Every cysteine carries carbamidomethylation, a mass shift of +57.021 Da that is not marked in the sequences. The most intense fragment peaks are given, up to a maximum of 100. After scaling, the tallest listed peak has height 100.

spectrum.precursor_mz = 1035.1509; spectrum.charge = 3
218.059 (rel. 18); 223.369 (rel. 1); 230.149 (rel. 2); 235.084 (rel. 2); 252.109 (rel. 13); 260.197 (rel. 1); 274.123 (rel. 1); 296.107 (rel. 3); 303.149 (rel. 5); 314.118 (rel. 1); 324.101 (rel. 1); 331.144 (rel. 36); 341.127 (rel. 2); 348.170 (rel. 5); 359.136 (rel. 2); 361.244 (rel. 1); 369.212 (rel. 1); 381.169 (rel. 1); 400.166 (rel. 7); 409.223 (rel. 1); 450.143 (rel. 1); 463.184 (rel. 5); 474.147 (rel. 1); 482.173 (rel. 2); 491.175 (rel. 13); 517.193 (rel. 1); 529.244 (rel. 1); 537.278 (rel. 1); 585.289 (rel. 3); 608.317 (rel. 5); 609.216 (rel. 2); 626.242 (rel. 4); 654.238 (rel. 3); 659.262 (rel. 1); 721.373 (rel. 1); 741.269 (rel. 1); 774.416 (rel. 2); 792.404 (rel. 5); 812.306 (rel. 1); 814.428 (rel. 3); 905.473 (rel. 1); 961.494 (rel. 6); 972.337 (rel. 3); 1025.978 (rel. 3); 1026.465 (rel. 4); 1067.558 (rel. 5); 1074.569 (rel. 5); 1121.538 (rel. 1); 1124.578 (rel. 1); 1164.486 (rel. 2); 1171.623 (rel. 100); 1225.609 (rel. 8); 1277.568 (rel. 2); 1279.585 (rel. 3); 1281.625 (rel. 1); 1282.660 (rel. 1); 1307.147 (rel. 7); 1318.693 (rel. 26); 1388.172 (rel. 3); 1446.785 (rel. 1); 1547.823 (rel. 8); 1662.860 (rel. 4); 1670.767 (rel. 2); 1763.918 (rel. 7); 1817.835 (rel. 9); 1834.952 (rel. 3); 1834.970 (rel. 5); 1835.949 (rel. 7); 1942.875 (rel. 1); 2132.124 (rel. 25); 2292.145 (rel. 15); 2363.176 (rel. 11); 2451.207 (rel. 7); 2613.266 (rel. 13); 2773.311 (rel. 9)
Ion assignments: 409.223 (y3), 537.278 (y4), 608.317 (y5), 1074.569 (y10), 1171.623 (y11), 1318.693 (y12), 1446.785 (y13), 1547.823 (y14), 774.416 (y14++), 1662.860 (y15), 1763.918 (y16), 1834.952 (y17), 2132.124 (y20), 2292.145 (y21), 2363.176 (y22), 1225.609 (y23++), 2613.266 (y24), 1307.147 (y24++), 2773.311 (y25), 218.059 (b2), 331.144 (b3), 491.175 (b4), 654.238 (b5), 741.269 (b6), 812.306 (b7), 972.337 (b8), 303.149 (a3), 626.242 (a5), 230.149 (int(TK)), 274.123 (int(LC)), 296.107 (int(CY-CO)), 324.101 (int(CY)), 341.127 (int(CPT-H2O)), 359.136 (int(CPT)), 369.212 (int(PTVA)), 482.173 (int(CYSA)), 585.289 (int(PTVATD)), 1835.949 (y17 isotope)
Interpretation: CGLCYSACPTVATDTKFPGPQALAQAYR
Assignment confidence: 99%
Modified residues: only the fixed ones
Matched intensity: 76%
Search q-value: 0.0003
Species: Nitrososphaera viennensis
Observed mass: 3102.431 Da

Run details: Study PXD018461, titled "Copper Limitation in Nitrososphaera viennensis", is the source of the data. Species: Nitrososphaera viennensis EN76. Sample details: strain: EN76; material: cells; treatment: copper limitation (TETA chelator); time: 13 days; extract: TRIzol protein extract. Digestion enzyme: trypsin. Acquisition instrument: Q Exactive Plus. Fragment m/z values are singly charged equivalents where a charge could be assigned, and as recorded otherwise.